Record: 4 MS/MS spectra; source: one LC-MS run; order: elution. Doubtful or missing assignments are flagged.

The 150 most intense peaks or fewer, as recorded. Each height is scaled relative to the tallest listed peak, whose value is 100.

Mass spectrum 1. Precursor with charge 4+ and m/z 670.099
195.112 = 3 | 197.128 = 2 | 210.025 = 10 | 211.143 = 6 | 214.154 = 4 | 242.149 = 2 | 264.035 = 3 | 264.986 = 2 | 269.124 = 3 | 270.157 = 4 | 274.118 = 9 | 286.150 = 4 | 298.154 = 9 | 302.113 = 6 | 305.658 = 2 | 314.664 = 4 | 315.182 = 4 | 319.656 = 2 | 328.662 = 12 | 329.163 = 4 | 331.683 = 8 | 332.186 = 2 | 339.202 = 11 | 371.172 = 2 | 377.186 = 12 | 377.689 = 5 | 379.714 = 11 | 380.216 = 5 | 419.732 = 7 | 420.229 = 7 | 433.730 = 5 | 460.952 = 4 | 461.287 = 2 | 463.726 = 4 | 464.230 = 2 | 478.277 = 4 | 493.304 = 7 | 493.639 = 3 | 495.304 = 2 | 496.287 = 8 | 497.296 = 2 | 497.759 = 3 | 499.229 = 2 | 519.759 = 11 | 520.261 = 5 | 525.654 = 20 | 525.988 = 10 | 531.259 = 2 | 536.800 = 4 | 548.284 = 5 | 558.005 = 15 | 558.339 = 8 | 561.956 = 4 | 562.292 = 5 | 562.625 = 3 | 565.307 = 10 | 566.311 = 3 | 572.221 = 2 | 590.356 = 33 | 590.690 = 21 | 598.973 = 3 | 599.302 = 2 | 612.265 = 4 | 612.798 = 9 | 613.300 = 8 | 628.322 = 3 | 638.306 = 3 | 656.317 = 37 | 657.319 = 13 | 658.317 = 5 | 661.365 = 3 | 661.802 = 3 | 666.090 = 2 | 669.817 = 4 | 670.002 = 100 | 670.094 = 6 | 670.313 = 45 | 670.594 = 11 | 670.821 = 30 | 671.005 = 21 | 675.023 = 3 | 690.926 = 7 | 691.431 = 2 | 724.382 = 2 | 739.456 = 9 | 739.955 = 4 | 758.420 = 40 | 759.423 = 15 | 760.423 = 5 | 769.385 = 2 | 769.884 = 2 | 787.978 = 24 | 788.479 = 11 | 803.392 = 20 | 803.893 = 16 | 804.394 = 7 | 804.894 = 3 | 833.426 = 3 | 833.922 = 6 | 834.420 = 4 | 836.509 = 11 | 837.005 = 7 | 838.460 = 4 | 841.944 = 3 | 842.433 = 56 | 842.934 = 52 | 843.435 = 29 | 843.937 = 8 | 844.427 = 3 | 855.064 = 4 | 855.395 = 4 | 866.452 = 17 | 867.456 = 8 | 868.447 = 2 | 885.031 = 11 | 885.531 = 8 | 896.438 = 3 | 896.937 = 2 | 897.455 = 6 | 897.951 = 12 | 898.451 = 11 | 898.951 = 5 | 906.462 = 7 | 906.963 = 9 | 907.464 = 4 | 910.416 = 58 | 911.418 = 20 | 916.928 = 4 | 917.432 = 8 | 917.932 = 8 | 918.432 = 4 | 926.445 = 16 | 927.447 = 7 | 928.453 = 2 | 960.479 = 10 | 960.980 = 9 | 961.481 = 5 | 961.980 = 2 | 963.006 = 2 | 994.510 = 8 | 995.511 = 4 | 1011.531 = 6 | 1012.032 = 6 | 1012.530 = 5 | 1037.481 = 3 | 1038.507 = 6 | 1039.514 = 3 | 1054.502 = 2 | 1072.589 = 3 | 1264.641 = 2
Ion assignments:
- 420.229: y3 +C[Carbamidomethyl]LK
- 548.284: y4 +Q
- 661.365: y5 +L
- 758.420: y6 +P
- 379.714: y6²⁺
- 1072.589: y8 +WK
- 536.800: y8²⁺
- 842.433: y13²⁺
- 561.956: y13³⁺
- 906.462: y14²⁺ +Q
- 963.006: y15²⁺ +L
- 1011.531: y16²⁺ +P
- 286.150: b2 +ER
- 496.287: b4 +PL
- 656.317: b5 +C[Carbamidomethyl]
- 328.662: b5²⁺
- 377.186: b6²⁺ +P
- 866.452: b7 +L
- 433.730: b7²⁺
- 994.510: b8 +Q
- 497.759: b8²⁺
- 803.392: b13²⁺
- 896.438: b14²⁺ +W
- 960.479: b15²⁺ +K
- 844.427: b20³⁺
- 531.259: y4-NH3
- 833.426: y13-H2O²⁺
- 833.922: y13-NH3²⁺
- 897.455: y14-H2O²⁺
- 897.951: y14-NH3²⁺
- 269.124: b2-NH3
- 478.277: b4-H2O
- 638.306: b5-H2O
- 319.656: b5-H2O²⁺
- 628.322: a5
- 838.460: a7
- 670.094: parent⁴⁺
- 211.143: int PL
- 214.154: int LQ-CO
- 242.149: int LQ
- 274.118: int DW-CO
- 302.113: int DW
- 315.182: int WK
- 339.202: int PLQ
- 371.172: int PLC[Carbamidomethyl]
- 499.229: int C[Carbamidomethyl]PLQ
- 329.163: b5²⁺ 13C
- 377.689: b6²⁺ 13C
- 380.216: y6²⁺ 13C
- 562.292: y13³⁺ 13C
- 562.625: y13³⁺ 13C2
- 657.319: b5 13C
- 658.317: b5 13C2
- 759.423: y6 13C
- 760.423: y6 13C2
- 803.893: b13²⁺ 13C
- 804.394: b13²⁺ 13C2
- 804.894: b13²⁺ 13C3
- 834.420: y13-NH3²⁺ 13C
- 842.934: y13²⁺ 13C
- 843.435: y13²⁺ 13C2
- 843.937: y13²⁺ 13C3
- 867.456: b7 13C
- 896.937: b14²⁺ 13C
- 898.451: y14-NH3²⁺ 13C
- 898.951: y14-NH3²⁺ 13C2
- 906.963: y14²⁺ 13C
- 907.464: y14²⁺ 13C2
- 960.980: b15²⁺ 13C
- 961.481: b15²⁺ 13C2
- 961.980: b15²⁺ 13C3
- 995.511: b8 13C
- 1012.032: y16²⁺ 13C
- 1012.530: y16²⁺ 13C2
Likeliest peptide: ERPLC[Carbamidomethyl]PLQPQN[Deamidated]RDWKPLQC[Carbamidomethyl]LK (prob. 75%) or ERPLC[Carbamidomethyl]PLQPQ[Deamidated]NRDWKPLQC[Carbamidomethyl]LK (prob. 20%)
The doubt is over which residue is modified.

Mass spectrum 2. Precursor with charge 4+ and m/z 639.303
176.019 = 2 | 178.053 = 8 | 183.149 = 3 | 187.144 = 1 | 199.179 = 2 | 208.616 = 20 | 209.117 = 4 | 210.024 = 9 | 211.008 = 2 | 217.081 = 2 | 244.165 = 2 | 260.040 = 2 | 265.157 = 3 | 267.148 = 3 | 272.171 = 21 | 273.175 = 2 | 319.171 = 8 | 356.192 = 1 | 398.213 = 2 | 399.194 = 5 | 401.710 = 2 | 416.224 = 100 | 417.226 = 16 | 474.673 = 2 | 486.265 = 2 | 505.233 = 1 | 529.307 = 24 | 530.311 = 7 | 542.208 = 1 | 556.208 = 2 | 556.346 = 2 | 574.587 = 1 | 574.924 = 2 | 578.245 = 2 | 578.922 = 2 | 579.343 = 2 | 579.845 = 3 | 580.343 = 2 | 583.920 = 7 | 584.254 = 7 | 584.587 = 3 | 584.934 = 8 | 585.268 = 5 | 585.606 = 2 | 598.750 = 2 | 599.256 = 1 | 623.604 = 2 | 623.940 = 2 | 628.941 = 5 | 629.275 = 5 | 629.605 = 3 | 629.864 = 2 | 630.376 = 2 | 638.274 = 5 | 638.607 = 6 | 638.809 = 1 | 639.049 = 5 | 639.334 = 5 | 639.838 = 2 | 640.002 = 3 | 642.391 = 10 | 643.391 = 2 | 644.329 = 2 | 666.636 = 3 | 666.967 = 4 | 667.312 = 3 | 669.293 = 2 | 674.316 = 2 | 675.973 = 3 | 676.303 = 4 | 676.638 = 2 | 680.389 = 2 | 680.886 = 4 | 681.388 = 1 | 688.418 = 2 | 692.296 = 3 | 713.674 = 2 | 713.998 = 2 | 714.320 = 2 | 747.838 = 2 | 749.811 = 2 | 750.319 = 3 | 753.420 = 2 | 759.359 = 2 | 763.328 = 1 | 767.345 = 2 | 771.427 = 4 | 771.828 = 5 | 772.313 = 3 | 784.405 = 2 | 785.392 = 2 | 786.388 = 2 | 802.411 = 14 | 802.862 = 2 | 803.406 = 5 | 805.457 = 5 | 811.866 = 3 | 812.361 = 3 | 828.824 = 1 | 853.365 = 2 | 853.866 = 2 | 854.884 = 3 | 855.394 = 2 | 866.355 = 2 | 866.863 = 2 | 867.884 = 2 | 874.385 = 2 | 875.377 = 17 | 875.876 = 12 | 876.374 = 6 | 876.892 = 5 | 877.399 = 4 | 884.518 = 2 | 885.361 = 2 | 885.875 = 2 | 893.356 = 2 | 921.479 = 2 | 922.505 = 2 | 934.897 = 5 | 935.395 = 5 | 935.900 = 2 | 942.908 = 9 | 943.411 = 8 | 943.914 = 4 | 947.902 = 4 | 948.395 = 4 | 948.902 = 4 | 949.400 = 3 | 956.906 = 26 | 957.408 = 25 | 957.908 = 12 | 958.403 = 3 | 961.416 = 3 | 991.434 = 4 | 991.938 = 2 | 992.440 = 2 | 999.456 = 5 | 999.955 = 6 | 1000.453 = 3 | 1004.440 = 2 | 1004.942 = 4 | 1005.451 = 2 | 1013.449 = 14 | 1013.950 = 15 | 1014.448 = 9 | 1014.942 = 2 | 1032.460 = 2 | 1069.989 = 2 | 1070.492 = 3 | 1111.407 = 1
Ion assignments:
- 319.171: y3 +GSR
- 416.224: y4 +P
- 208.616: y4²⁺
- 529.307: y5 +L
- 265.157: y5²⁺
- 642.391: y6 +I
- 805.457: y7 +Y
- 771.828: y13²⁺
- 876.892: y15²⁺ +PI
- 556.346: b5
- 802.411: b7 +MD
- 401.710: b7²⁺
- 875.377: b15²⁺
- 583.920: b15³⁺
- 956.906: b16²⁺ +Y
- 1013.449: b17²⁺ +I
- 675.973: b17³⁺
- 1069.989: b18²⁺ +L
- 398.213: y4-H2O
- 399.194: y4-NH3
- 784.405: b7-H2O
- 947.902: b16-H2O²⁺
- 1004.440: b17-H2O²⁺
- 1004.942: b17-NH3²⁺
- 209.117: y4²⁺ 13C
- 417.226: y4 13C
- 530.311: y5 13C
- 584.254: b15³⁺ 13C
- 584.587: b15³⁺ 13C2
- 643.391: y6 13C
- 676.303: b17³⁺ 13C
- 676.638: b17³⁺ 13C2
- 875.876: b15²⁺ 13C
- 876.374: b15²⁺ 13C2
- 877.399: y15²⁺ 13C
- 948.395: b16-H2O²⁺ 13C
- 948.902: b16-H2O²⁺ 13C2
- 949.400: b16-H2O²⁺ 13C3
- 957.408: b16²⁺ 13C
- 957.908: b16²⁺ 13C2
- 958.403: b16²⁺ 13C3
- 1005.451: b17-NH3²⁺ 13C
- 1013.950: b17²⁺ 13C
- 1014.448: b17²⁺ 13C2
- 1014.942: b17²⁺ 13C3
- 1070.492: b18²⁺ 13C
Likeliest peptide: KKGLEMDPIDC[Carbamidomethyl]TPPEYILPGSR with a calcium ion in place of two protons (+37.947 Da); the site is not settled (prob. 40%) or something unlisted (prob. 60%)

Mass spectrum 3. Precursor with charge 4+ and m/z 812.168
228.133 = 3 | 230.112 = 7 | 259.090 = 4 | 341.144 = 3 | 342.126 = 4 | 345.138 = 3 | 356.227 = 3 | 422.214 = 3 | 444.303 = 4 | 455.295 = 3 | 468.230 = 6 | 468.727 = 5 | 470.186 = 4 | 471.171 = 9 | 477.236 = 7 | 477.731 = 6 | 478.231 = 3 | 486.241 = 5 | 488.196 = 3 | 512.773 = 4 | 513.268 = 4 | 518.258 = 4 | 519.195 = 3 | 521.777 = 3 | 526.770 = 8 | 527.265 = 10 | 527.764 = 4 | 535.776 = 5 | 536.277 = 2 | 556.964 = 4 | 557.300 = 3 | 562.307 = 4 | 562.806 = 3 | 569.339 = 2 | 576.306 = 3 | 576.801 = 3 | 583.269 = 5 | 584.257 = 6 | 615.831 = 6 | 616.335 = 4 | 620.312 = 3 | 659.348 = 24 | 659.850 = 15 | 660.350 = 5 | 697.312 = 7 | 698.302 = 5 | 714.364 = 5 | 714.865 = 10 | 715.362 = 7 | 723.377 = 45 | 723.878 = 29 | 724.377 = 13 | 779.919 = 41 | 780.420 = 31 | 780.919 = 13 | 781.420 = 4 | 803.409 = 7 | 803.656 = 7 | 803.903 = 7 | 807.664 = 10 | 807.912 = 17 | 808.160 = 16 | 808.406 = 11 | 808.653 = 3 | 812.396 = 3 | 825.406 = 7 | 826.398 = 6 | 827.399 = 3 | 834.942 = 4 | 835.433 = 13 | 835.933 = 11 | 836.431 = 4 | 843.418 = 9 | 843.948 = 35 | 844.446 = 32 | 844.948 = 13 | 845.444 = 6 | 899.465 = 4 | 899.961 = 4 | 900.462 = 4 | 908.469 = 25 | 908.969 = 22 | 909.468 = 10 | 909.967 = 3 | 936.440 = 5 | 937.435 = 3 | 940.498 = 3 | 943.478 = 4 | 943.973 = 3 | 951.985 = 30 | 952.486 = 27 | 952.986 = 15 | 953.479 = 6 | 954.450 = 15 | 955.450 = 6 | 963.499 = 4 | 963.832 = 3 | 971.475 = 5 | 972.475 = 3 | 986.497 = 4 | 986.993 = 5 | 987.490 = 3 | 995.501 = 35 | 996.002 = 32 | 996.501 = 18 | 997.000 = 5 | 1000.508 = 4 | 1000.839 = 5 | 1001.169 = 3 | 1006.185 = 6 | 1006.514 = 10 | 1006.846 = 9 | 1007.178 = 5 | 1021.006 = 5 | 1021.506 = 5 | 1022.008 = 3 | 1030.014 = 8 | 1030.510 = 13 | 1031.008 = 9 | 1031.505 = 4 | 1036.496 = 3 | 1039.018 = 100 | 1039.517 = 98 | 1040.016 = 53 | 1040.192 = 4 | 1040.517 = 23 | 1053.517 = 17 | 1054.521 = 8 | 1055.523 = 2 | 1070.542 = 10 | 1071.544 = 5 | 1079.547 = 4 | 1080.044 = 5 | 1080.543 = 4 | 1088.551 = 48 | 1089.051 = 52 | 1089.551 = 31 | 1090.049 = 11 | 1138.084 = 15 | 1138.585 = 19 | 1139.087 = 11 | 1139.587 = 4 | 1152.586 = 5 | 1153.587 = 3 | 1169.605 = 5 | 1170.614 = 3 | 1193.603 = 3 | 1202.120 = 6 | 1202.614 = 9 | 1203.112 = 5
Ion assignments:
- 444.303: y3 +LRR
- 615.831: y10²⁺
- 659.348: y11²⁺ +S
- 723.377: y12²⁺ +Q
- 779.919: y13²⁺ +L
- 843.948: y14²⁺ +Q
- 908.469: y15²⁺ +E
- 951.985: y16²⁺ +S
- 995.501: y17²⁺ +S
- 1039.018: y18²⁺ +S
- 1088.551: y19²⁺ +V
- 1138.084: y20²⁺ +V
- 1202.120: y21²⁺ +Q
- 1006.185: y26³⁺
- 230.112: b2 +QT
- 488.196: b4 +EE
- 843.418: b7 +LNK
- 422.214: b7²⁺
- 971.475: b8 +Q
- 486.241: b8²⁺
- 1070.542: b9 +V
- 535.776: b9²⁺
- 1169.605: b10 +V
- 714.865: y12-NH3²⁺
- 834.942: y14-H2O²⁺
- 835.433: y14-NH3²⁺
- 899.465: y15-H2O²⁺
- 943.478: y16-NH3²⁺
- 986.497: y17-H2O²⁺
- 986.993: y17-NH3²⁺
- 1030.014: y18-H2O²⁺
- 1030.510: y18-NH3²⁺
- 1079.547: y19-H2O²⁺
- 1193.603: y21-NH3²⁺
- 341.144: b3-H2O
- 342.126: b3-NH3
- 470.186: b4-H2O
- 471.171: b4-NH3
- 583.269: b5-H2O
- 584.257: b5-NH3
- 697.312: b6-H2O
- 698.302: b6-NH3
- 825.406: b7-H2O
- 826.398: b7-NH3
- 954.450: b8-NH3
- 477.236: b8-H2O²⁺
- 477.731: b8-NH3²⁺
- 1053.517: b9-NH3
- 526.770: b9-H2O²⁺
- 527.265: b9-NH3²⁺
- 1152.586: b10-NH3
- 576.306: b10-H2O²⁺
- 576.801: b10-NH3²⁺
- 620.312: b11-NH3²⁺
- 807.664: parent-H2O⁴⁺
- 807.912: parent-NH3⁴⁺
- 228.133: int LN
- 259.090: int EE
- 345.138: int SEQ
- 356.227: int LNK
- 455.295: int KQVV
- 478.231: b8-NH3²⁺ 13C
- 527.764: b9-NH3²⁺ 13C
- 536.277: b9²⁺ 13C
- 616.335: y10²⁺ 13C
- 659.850: y11²⁺ 13C
- 660.350: y11²⁺ 13C2
- 715.362: y12-NH3²⁺ 13C
- 723.878: y12²⁺ 13C
- 724.377: y12²⁺ 13C2
- 780.420: y13²⁺ 13C
- 780.919: y13²⁺ 13C2
- 781.420: y13²⁺ 13C3
- 808.160: parent-NH3⁴⁺ 13C
- 808.406: parent-NH3⁴⁺ 13C2
- 808.653: parent-NH3⁴⁺ 13C3
- 827.399: b7-NH3 13C
- 835.933: y14-NH3²⁺ 13C
- 836.431: y14-NH3²⁺ 13C2
- 844.446: y14²⁺ 13C
- 844.948: y14²⁺ 13C2
- 845.444: y14²⁺ 13C3
- 899.961: y15-H2O²⁺ 13C
- 900.462: y15-H2O²⁺ 13C2
- 908.969: y15²⁺ 13C
- 909.468: y15²⁺ 13C2
- 909.967: y15²⁺ 13C3
- 943.973: y16-NH3²⁺ 13C
- 952.486: y16²⁺ 13C
- 952.986: y16²⁺ 13C2
- 953.479: y16²⁺ 13C3
- 955.450: b8-NH3 13C
- 972.475: b8 13C
- 987.490: y17-NH3²⁺ 13C
- 996.002: y17²⁺ 13C
- 996.501: y17²⁺ 13C2
- 997.000: y17²⁺ 13C3
- 1006.514: y26³⁺ 13C
- 1006.846: y26³⁺ 13C2
- 1007.178: y26³⁺ 13C3
- 1031.008: y18-NH3²⁺ 13C
- 1031.505: y18-NH3²⁺ 13C2
- 1039.517: y18²⁺ 13C
- 1040.016: y18²⁺ 13C2
- 1040.517: y18²⁺ 13C3
- 1054.521: b9-NH3 13C
- 1055.523: b9-NH3 13C2
- 1071.544: b9 13C
- 1080.044: y19-H2O²⁺ 13C
- 1080.543: y19-H2O²⁺ 13C2
- 1089.051: y19²⁺ 13C
- 1089.551: y19²⁺ 13C2
- 1090.049: y19²⁺ 13C3
- 1138.585: y20²⁺ 13C
- 1139.087: y20²⁺ 13C2
- 1139.587: y20²⁺ 13C3
- 1153.587: b10-NH3 13C
- 1170.614: b10 13C
- 1202.614: y21²⁺ 13C
- 1203.112: y21²⁺ 13C2
Likeliest peptide: QTEELNKQVVSSSEQLQSCQAEIIELRR (prob. 99%)
Elemental formula: C134H229N41O50S
Theoretical neutral mass: 3244.6358 Da
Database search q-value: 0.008

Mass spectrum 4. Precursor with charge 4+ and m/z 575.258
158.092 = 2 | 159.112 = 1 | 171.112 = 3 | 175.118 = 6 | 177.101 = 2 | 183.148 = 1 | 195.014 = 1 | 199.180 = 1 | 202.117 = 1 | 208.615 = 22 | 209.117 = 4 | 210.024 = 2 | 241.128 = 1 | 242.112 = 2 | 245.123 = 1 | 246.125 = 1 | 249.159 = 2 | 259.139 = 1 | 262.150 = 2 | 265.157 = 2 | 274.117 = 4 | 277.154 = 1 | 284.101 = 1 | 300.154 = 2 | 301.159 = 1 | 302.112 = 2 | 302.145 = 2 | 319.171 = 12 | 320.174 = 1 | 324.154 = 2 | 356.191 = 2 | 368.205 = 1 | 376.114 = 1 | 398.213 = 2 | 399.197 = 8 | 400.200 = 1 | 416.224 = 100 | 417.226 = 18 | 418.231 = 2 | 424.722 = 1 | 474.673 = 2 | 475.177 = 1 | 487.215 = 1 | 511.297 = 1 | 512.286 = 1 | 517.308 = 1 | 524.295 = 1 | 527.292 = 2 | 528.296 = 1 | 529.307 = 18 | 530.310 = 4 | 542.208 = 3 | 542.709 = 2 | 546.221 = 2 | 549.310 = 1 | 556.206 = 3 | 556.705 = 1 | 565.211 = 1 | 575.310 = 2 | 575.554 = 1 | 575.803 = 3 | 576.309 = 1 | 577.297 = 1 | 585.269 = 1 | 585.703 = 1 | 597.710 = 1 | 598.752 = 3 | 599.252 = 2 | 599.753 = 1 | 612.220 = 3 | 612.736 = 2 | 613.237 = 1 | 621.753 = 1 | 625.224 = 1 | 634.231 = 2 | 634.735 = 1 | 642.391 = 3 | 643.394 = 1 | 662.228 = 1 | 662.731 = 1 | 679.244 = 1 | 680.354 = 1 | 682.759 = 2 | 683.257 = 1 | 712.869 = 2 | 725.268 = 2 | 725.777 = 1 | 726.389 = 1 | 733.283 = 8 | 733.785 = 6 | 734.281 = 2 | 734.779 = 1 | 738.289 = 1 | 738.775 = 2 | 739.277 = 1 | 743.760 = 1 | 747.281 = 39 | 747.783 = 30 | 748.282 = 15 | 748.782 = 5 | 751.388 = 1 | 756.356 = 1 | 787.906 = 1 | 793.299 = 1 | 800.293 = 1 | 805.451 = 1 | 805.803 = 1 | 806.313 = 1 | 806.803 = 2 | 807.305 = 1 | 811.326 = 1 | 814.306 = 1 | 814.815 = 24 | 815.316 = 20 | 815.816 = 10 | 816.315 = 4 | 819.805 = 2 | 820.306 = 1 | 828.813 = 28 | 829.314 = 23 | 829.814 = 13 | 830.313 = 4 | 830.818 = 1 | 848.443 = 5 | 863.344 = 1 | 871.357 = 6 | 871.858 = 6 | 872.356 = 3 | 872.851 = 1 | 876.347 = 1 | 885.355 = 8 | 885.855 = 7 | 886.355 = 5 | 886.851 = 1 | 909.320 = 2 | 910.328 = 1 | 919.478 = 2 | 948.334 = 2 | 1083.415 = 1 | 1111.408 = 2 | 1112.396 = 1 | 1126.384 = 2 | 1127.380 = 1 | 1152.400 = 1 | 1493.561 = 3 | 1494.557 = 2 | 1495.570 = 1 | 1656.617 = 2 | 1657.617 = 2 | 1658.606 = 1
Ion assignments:
- 175.118: y1 +R
- 262.150: y2 +S
- 319.171: y3 +G
- 416.224: y4 +P
- 208.615: y4²⁺
- 529.307: y5 +L
- 265.157: y5²⁺
- 642.391: y6 +I
- 805.451: y7 +Y
- 171.112: b2 +GL
- 300.154: b3 +E
- 546.221: b5 +MD
- 756.356: b7 +PI
- 1493.561: b13
- 1656.617: b14 +Y
- 158.092: y1-NH3
- 245.123: y2-NH3
- 301.159: y3-H2O
- 302.145: y3-NH3
- 398.213: y4-H2O
- 399.197: y4-NH3
- 511.297: y5-H2O
- 512.286: y5-NH3
- 1152.400: b10-H2O
- 242.112: int PGS
- 249.159: int YI-CO
- 277.154: int YI
- 324.154: int PPE
- 376.114: int EMD
- 487.215: int PPEY
- 209.117: y4²⁺ 13C
- 320.174: y3 13C
- 400.200: y4-NH3 13C
- 417.226: y4 13C
- 418.231: y4 13C2
- 530.310: y5 13C
- 643.394: y6 13C
- 1494.557: b13 13C
- 1495.570: b13 13C2
- 1657.617: b14 13C
Likeliest peptide: GLEMDPIDC[Carbamidomethyl]TPPEYILPGSR plus a calcium ion in place of two protons (+37.947 Da), site not determined (prob. 90%)

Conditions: Species listed for the study: Homo sapiens and Mus musculus. Digested with trypsin. Spectra from Q Exactive.